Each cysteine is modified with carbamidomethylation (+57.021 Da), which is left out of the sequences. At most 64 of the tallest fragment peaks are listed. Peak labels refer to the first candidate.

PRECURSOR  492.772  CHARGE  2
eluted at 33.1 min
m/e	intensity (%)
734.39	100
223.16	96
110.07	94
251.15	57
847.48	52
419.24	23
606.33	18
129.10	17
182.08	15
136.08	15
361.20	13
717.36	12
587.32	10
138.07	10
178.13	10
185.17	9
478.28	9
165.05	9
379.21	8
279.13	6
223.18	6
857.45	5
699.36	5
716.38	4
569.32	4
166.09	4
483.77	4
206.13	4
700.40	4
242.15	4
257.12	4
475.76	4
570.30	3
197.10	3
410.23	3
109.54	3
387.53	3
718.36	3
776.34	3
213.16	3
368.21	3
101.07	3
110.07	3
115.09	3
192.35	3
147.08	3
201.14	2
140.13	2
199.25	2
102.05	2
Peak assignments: 101.07 (imm(Q)); 110.07 (imm(H)); 166.09 (y1); 223.16 (a2); 242.15 (int. IQ); 251.15 (b2); 257.12 (int. QQ); 361.20 (b3-H2O); 379.21 (b3); 410.23 (b7++); 478.28 (y4); 483.77 (parent-H2O++); 606.33 (b5); 717.36 (y6-NH3); 734.39 (y6); 847.48 (y7)
Best hit: HIQQVGRF, probability 99%
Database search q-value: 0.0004
Species: Homo sapiens
Precursor neutral mass: 983.529 Da

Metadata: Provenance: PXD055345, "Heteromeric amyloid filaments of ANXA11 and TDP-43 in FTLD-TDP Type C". The sample was prepared from Homo sapiens. Conditions of this sample: material: prefrontal cortex, sarkosyl-insoluble filament extract; clinical group: FTLD-TDP type C; extract: sarkosyl-insoluble, chymotrypsin digest; fraction: 5. Digestion of the proteins employed chymotrypsin. MS instrument: Q Exactive Plus | fragmentation: HCD.